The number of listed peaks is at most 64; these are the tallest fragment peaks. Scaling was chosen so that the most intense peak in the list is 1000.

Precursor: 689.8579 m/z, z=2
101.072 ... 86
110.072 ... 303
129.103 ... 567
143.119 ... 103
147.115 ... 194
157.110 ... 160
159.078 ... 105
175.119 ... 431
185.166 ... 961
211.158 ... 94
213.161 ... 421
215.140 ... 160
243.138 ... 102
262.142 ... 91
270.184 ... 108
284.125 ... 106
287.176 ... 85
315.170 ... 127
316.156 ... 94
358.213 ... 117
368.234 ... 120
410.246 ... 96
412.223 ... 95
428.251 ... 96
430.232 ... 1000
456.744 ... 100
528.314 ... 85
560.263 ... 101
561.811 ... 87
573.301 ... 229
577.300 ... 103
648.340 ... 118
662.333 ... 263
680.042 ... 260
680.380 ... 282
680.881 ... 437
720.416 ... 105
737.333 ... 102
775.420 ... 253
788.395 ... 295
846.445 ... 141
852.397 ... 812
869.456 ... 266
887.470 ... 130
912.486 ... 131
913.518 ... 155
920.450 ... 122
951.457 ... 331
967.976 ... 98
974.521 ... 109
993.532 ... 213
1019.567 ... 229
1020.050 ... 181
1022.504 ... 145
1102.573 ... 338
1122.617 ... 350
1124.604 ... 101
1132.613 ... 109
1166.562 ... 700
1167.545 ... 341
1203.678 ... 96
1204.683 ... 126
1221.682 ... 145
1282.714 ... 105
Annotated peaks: 430.232: y4 | 185.166: a2 | 852.397: y8 | 1166.562: y12 | 129.103: y1-H2O | 213.161: b2 | 951.457: y9 | 788.395: y8-CH4SO | 147.115: y1 | 1022.504: y10 | 887.470: y9-CH4SO | 315.170: y3-H2O | 648.340: y6 | 270.184: b3 | 284.125: int(PAD) | 577.300: y5 | 428.251: b5 | 410.246: b5-H2O | 412.223: y4-H2O | 316.156: y3-NH3 | 262.142: y2
Likeliest peptide: LVGSAVGM[Oxidation]AFPADK - 99%
Formula: C61H99N15O19S; Theoretical neutral mass: 1377.6962 Da; Mass error: +3.6 ppm; Intensity explained: 47%; Bond coverage: 10 of 13; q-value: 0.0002; Measured neutral mass: 1377.701 Da; Order not shown by the fragments: L1-V2, G7-M8, P11-A12

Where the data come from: Recorded for this sample: material: cells; genotype: wild type; treatment: electron donor: ethanol; dose: 20 mM; medium: sulfate basal medium with cobalt and vitamin B12; time: mid-exponential phase. The protease used was trypsin. MS/MS on Orbitrap Exploris 480, fragmentation by HCD.